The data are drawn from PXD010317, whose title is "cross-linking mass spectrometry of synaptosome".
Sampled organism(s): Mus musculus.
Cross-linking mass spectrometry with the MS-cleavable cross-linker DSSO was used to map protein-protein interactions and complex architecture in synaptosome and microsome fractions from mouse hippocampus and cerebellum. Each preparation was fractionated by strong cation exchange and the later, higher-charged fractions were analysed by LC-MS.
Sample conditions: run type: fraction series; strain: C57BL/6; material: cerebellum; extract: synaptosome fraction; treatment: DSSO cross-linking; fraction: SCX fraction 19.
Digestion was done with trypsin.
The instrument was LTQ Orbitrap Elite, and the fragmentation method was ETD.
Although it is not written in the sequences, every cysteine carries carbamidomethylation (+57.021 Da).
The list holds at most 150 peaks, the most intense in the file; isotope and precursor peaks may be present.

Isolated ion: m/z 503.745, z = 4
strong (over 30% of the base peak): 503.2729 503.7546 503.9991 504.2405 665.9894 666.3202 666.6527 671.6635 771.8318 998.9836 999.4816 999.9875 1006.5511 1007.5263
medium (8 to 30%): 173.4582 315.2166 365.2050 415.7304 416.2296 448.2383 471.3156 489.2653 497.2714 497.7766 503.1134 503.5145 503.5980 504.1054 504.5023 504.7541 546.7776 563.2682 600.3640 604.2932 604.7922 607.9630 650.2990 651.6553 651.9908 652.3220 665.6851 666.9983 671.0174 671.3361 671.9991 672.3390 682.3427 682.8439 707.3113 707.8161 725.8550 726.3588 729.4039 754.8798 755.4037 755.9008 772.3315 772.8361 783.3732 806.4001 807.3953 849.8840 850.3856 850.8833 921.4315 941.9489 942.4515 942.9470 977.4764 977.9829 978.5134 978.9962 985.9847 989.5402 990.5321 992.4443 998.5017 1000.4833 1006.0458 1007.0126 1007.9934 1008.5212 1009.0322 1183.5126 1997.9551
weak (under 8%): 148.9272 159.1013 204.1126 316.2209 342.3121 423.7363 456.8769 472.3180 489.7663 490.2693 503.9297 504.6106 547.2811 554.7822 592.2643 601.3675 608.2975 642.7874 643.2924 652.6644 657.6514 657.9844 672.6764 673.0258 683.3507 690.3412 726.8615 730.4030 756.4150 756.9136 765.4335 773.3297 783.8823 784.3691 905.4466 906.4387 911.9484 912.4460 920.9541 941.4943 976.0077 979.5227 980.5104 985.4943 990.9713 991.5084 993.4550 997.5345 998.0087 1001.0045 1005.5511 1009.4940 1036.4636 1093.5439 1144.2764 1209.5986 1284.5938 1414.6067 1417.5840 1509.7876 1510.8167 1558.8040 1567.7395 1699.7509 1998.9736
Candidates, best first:
* WMIDSRDDFTEERLAK - secure
Chemical formula: C87H134N24O29S | Matched intensity: 28% | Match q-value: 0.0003 | From protein: Succinate dehydrogenase [ubiquinone] iron-sulfur subunit, mitochondrial (Sdhb, Q9CQA3) | Protein's organism: Mus musculus | Measured neutral mass: 2010.951 Da
Peak annotations:
* 771.8318 = c12(2+)
* 315.2166 = z3
* 471.3156 = z4
* 850.3856 = c13(2+) isotope
* 772.3315 = c12(2+) isotope
* 849.8840 = c13(2+)
* 772.8361 = c12(2+) 2nd isotope
* 604.2932 = z10(2+)
* 707.3113 = c11(2+)
* 600.3640 = z5
* 941.9489 = c15(2+)
* 921.4315 = c7
* 650.2990 = c5
* 725.8550 = z12(2+)
* 682.3427 = z11(2+)
* 489.2653 = z8(2+)
* 415.7304 = z7(2+)
* 563.2682 = c4
* 806.4001 = c6
* 546.7776 = z9(2+)
* 783.3732 = z13(2+)
* 729.4039 = z6
* 1183.5126 = c9
* 850.8833 = c13(2+) 2nd isotope
* 682.8439 = z11(2+) isotope
* 604.7922 = z10(2+) isotope
* 707.8161 = c11(2+) isotope
* 942.4515 = c15(2+) isotope
* 448.2383 = c3
* 365.2050 = z6(2+)
* 942.9470 = c15(2+) 2nd isotope
* 726.3588 = z12(2+) isotope
* 416.2296 = z7(2+) isotope
* 683.3507 = z11(2+) 2nd isotope
* 642.7874 = c10(2+)
* 643.2924 = c10(2+) isotope
* 726.8615 = z12(2+) 2nd isotope
* 906.4387 = c14(2+)
* 547.2811 = z9(2+) isotope
* 489.7663 = z8(2+) isotope
* 1036.4636 = c8
* 730.4030 = z6 isotope
* 601.3675 = z5+H
* 472.3180 = z4 isotope
* 204.1126 = c1
* 905.4466 = z15(2+)
* 316.2209 = z3 isotope
* 592.2643 = c9(2+)
* 490.2693 = z8(2+) 2nd isotope